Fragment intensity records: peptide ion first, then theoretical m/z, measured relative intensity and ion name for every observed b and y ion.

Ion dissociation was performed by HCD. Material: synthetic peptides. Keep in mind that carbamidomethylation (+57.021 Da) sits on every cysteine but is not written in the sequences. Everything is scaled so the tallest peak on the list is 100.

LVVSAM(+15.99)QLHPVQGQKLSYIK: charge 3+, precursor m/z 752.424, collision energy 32
147.113	25	y1
213.160	100	b2
312.228	10	b3
423.260	13	y3
510.292	15	y4
630.869	12	y11 2+
699.399	16	y12 2+
751.471	6	y6
755.941	7	y13 2+
819.970	7	y14 2+
893.488	12	y15 2+
929.006	27	y16 2+
936.551	6	y8
972.522	76	y17 2+
1022.056	75	y18 2+
1071.591	11	y19 2+
1260.731	65	y11
1397.790	14	y12
1510.874	6	y13

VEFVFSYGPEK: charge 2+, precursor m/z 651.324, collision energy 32
147.113	4	y1
229.118	92	b2
276.155	1	y2
373.208	22	y3
376.187	38	b3
414.200	1	y7 2+
430.230	39	y4
475.255	3	b4
593.293	23	y5
680.325	37	y6
827.393	100	y7
926.462	40	y8
1073.530	75	y9
1202.573	12	y10

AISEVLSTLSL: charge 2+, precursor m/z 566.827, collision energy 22
132.102	52	y1
185.128	18	b2
219.134	100	y2
332.218	15	y3
500.271	36	b5
520.298	38	y5
613.356	35	b6
633.382	25	y6
948.525	22	y9

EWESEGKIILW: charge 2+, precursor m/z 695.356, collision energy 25
205.097	100	y1
316.129	21	b2
318.181	80	y2
445.172	8	b3
532.204	2	b4
536.769	6	b9 2+
537.795	2	y9 2+
630.835	2	y10 2+
672.444	4	y5
729.466	32	y6
846.363	4	b7
858.508	12	y7
945.540	38	y8
959.447	24	b8
1072.531	47	b9
1074.583	29	y9
1185.615	34	b10

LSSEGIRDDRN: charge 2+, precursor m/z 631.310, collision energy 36
133.061	6	y1
201.123	21	b2
289.162	52	y2
404.189	78	y3
423.215	35	y7 2+
474.219	8	b5
519.216	12	y4
531.252	7	y9 2+
565.283	55	b10 2+
587.304	22	b6
743.405	11	b7
858.432	100	b8
973.458	48	b9
974.465	21	y8

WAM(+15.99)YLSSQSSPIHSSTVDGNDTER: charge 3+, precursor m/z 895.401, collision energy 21
175.119	4	y1
258.124	14	b2
405.159	22	b3
405.209	3	y3
568.222	13	b4
659.287	9	y12 2+
681.307	26	b5
691.301	11	y6
752.848	5	b13 2+
764.355	30	y14 2+
768.339	6	b6
806.328	10	y7
807.871	14	y15 2+
839.880	3	b15 2+
851.387	22	y16 2+
890.404	100	b16 2+
905.396	6	y8
915.417	8	y17 2+
939.938	3	b17 2+
958.933	27	y18 2+
983.429	3	b8
997.452	7	b18 2+
1002.449	97	y19 2+
1006.444	4	y9
1058.991	40	y20 2+
1070.461	4	b9
1093.476	6	y10
1140.522	46	y21 2+
1157.493	3	b10
1180.508	7	y11
1214.040	33	y22 2+
1249.559	11	y23 2+
1367.630	3	b12

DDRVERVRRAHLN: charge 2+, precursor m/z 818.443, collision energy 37
383.204	7	y3
387.162	11	b3
454.241	4	y4
511.310	6	y8 2+
610.342	23	y5
615.273	13	b5
625.365	6	y10 2+
695.874	6	b11 2+
703.416	94	y11 2+
752.416	100	b12 2+
760.929	53	y12 2+
865.511	4	y7
1021.613	10	y8